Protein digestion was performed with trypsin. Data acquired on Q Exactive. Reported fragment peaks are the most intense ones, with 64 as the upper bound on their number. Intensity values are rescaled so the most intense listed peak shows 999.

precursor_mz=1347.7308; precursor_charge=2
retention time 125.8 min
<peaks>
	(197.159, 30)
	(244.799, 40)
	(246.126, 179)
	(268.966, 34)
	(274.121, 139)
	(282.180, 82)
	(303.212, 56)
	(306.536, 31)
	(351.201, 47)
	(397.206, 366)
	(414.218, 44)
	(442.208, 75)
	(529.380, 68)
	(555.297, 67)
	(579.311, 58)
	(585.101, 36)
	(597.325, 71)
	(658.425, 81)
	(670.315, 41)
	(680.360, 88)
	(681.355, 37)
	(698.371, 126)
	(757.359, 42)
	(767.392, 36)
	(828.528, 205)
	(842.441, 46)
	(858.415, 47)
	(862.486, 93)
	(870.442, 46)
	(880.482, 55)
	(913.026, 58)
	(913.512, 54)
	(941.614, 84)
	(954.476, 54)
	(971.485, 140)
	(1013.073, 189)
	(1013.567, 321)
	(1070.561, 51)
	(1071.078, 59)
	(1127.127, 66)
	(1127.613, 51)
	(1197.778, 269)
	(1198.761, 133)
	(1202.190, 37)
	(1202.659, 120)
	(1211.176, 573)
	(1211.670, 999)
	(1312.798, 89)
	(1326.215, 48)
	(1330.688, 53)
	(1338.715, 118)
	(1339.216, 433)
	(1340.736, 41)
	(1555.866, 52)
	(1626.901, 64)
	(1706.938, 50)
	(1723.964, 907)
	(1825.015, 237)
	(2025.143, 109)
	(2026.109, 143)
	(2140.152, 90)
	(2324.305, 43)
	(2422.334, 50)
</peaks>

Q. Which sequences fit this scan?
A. C[Carbamidomethyl]IPALDSLTPANEDQKIGIEIIKR
Certainty: 99%
Other contenders: none close

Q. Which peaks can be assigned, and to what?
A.
- 246.126: a2
- 274.121: b2
- 282.180: int. IPA
- 303.212: y2
- 397.206: int. PALD
- 414.218: a4
- 442.208: b4
- 529.380: y4
- 555.297: b5
- 597.325: int. PALDSL
- 658.425: y5
- 670.315: b6
- 757.359: b7
- 828.528: y7
- 842.441: a8
- 862.486: y15++
- 870.442: b8
- 913.026: y16++
- 941.614: y8
- 971.485: b9
- 1013.073: y18++
- 1013.567: y18++ isotope
- 1127.127: y20++
- 1197.778: y10
- 1202.659: y22-NH3++
- 1211.176: y22++
- 1211.670: y22++ isotope
- 1312.798: y11
- 1338.715: precursor-H2O++
- 1339.216: precursor-NH3++
- 1555.866: y13
- 1626.901: y14
- 1706.938: y15-NH3
- 1723.964: y15
- 1825.015: y16
- 2025.143: y18
- 2140.152: y19
- 2324.305: y21

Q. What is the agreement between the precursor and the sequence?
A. From the calculated m/z, 1347.7284, an error of +1.8 ppm follows.

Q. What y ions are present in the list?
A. y2, y4, y5, y7, y8, y10, y11, y13, y14, y15, y16, y18, y19, y20, y21 and y22.

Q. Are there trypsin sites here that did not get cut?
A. The count is 2, after K16 and K23.

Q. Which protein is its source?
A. 60 kDa heat shock protein, mitochondrial (HSPD1, P10809, Homo sapiens), residues 447 to 470.